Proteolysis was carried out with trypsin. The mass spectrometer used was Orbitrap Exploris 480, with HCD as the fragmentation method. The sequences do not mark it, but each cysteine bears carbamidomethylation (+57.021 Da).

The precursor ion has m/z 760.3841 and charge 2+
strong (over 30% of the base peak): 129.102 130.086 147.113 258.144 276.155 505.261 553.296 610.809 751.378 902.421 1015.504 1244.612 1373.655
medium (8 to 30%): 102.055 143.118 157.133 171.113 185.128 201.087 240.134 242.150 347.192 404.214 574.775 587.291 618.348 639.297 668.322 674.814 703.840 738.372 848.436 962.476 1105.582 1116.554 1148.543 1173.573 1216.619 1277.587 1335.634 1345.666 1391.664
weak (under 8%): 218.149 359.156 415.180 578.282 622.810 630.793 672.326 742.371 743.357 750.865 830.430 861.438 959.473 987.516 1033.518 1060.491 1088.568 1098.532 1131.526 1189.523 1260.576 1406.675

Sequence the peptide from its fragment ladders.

The precursor ion (m/z 760.3841, charge 2+) has a neutral mass of 1518.754 Da.

y ladder, starting at 19.018 for water plus a proton, read from the C-terminus:
y1 147.113: +128.095 = K
y2 276.155: +129.042 = E
y3 347.192: +71.037 = A
y4 404.214: +57.022 = G
y5 505.261: +101.047 = T
y6 618.348: +113.087 = L/I
y8 848.436: +230.088 = a gap (could be E + T, in either order)
y10 1105.582: +257.146 = a gap (could be E + K, or R + T, in either order)
y12 1335.634: +230.052 = maybe D + D
y13 1406.675: +71.041 = A
The last y ion falls 113.09 short of MH+, which corresponds to L/I

Stepping through the b ions from the N-terminus, beginning from a proton (1.007):
b2 185.128: +184.121 = a gap (could be A + L/I, in either order)
b4 415.180: +230.052 = maybe D + D
b6 672.326: +257.146 = a gap (could be E + K, or R + T, in either order)
b8 902.421: +230.095 = a gap (could be E + T, or M + V, in either order)
b9 1015.504: +113.083 = L/I
b10 1116.554: +101.050 = T
b11 1173.573: +57.019 = G
b12 1244.612: +71.039 = A
b13 1373.655: +129.043 = E
How far from the last b ion to MH+ minus water? 128.10 = K

What the steps support is LA[230.052 Da][257.146 Da][230.095 Da]LTGAEK; they leave the rest open. L = Leu or Ile.

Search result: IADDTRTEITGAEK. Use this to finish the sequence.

DD accounts for the 230.052 gap (calc. 230.054).
TR accounts for the 257.146 gap (calc. 257.149).
TE accounts for the 230.095 gap (calc. 230.090).
Peptide mass: 1518.753 Da (calculated).

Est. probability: 0.99
Assigned peaks: 147.113 -> y1 | 276.155 -> y2 | 347.192 -> y3 | 404.214 -> y4 | 505.261 -> y5 | 618.348 -> y6 | 848.436 -> y8 | 1105.582 -> y10 | 553.296 -> y10++ | 610.809 -> y11++ | 1335.634 -> y12 | 668.322 -> y12++ | 1406.675 -> y13 | 703.840 -> y13++ | 185.128 -> b2 | 415.180 -> b4 | 672.326 -> b6 | 902.421 -> b8 | 1015.504 -> b9 | 1116.554 -> b10 | 1173.573 -> b11 | 587.291 -> b11++ | 1244.612 -> b12 | 622.810 -> b12++ | 1373.655 -> b13 | 129.102 -> y1-H2O | 130.086 -> y1-NH3 | 258.144 -> y2-H2O | 830.430 -> y8-H2O | 987.516 -> y9-NH3 | 1098.532 -> b10-H2O | 578.282 -> b11-H2O++ | 157.133 -> a2 | 1216.619 -> a12 | 1345.666 -> a13 | 751.378 -> parent-H2O++ | 201.087 -> internal AE | 359.156 -> internal TGAE | 102.055 -> Imm-E